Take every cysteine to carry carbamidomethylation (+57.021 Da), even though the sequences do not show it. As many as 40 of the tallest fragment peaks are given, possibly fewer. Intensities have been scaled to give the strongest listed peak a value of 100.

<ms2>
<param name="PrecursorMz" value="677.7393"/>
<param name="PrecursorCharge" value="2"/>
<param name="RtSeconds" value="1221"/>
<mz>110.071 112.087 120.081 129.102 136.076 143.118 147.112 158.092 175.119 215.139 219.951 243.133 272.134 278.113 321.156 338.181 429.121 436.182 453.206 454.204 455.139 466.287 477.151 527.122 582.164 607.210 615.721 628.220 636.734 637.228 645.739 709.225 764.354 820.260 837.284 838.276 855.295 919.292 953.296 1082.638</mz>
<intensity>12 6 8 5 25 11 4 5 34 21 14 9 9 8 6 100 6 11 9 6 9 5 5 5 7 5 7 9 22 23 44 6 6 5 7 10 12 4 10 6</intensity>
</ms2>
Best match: NMQDM[+15.9949]VEDYR with a calcium ion in place of two protons (+37.947 Da); the site is not settled
Confidence: 0.40
Peaks accounted for: imm. R-NH3 at 112.087, imm. Y at 136.076, y1-NH3 at 158.092, y1 at 175.119, y2-NH3 at 321.156, y2 at 338.181, y3-NH3 at 436.182, y3 at 453.206, b4 at 527.122, p-CH4SO 2+ at 645.739, b6-CH4SO at 709.225, y6-CH4SO at 764.354, b7-CH4SO at 838.276, b8-CH4SO at 953.296

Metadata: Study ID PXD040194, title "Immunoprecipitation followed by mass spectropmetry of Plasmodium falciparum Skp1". The sample was taken from Plasmodium falciparum 3D7. The proteins had been digested by trypsin. How were the spectra acquired? On Q Exactive HF, using HCD.